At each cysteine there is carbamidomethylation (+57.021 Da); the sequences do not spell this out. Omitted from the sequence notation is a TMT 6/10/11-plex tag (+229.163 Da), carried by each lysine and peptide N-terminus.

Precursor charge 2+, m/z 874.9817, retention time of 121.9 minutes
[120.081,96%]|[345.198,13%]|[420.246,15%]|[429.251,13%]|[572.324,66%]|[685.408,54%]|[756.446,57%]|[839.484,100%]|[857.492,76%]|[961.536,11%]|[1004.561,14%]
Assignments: 345.198: b1 | 572.324: b3 | 685.408: b4 | 756.446: b5 | 857.492: b6 | 1004.561: b7 | 839.484: b6-H2O | 120.081: immonium F
Match: DINLATFIDQASVL
Confidence: good
Next best: none
Modifications: only the fixed ones
Bonds covered: 6 of 13
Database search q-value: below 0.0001
Source protein: Pterin-4-alpha-carbinolamine dehydratase (pcbd1, Q6PBI6)
Location: 89-102
Protein's organism: Danio rerio
Measured neutral mass: 1747.949 Da

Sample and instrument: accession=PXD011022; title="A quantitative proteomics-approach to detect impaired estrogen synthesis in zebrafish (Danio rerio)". The sample is from Danio rerio. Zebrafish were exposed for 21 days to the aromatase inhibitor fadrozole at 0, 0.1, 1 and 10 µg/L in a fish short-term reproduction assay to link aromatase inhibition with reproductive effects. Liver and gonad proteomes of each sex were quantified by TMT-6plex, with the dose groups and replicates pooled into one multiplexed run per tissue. Experimental condition: material: testis; time: 21 days exposure. The proteins were cleaved with trypsin. Instrument of acquisition: Q Exactive.